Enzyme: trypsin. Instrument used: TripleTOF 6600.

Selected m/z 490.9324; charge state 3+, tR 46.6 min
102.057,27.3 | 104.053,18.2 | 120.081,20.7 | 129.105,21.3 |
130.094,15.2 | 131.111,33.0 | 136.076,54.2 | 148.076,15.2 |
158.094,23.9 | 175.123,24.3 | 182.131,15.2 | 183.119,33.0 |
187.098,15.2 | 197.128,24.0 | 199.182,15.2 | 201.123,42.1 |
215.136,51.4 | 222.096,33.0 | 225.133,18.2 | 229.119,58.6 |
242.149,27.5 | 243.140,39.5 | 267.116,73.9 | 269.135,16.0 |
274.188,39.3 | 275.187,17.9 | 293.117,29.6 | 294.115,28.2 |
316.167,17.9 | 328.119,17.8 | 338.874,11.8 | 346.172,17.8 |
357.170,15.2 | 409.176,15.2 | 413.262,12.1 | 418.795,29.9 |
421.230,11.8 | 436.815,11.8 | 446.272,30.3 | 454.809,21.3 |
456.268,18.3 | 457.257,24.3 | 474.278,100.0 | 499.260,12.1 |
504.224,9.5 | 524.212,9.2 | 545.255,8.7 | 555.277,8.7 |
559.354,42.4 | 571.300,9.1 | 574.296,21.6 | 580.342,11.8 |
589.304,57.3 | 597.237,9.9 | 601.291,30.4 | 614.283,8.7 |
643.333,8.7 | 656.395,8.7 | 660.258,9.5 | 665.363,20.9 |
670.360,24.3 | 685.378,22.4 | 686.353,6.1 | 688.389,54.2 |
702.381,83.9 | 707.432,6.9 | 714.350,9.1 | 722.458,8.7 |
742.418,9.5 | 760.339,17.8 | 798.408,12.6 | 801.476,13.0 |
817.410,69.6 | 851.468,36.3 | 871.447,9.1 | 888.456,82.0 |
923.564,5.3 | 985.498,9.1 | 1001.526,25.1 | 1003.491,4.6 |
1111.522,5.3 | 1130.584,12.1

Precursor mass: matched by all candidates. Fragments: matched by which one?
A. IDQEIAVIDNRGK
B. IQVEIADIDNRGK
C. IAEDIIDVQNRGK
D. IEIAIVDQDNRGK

It's B: IQVEIADIDNRGK. b and y ions with a match: 5 for A, 8 for B, 1 for C and 2 for D.

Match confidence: 0.99
Explained peaks: 474.278 y4 | 589.304 y5 | 702.381 y6 | 817.410 y7 | 888.456 y8 | 1001.526 y9 | 1130.584 y10 | 242.149 b2 | 456.268 y4-H2O | 457.257 y4-NH3 | 571.300 y5-H2O | 670.360 y12-H2O++ | 499.260 int(IDNR)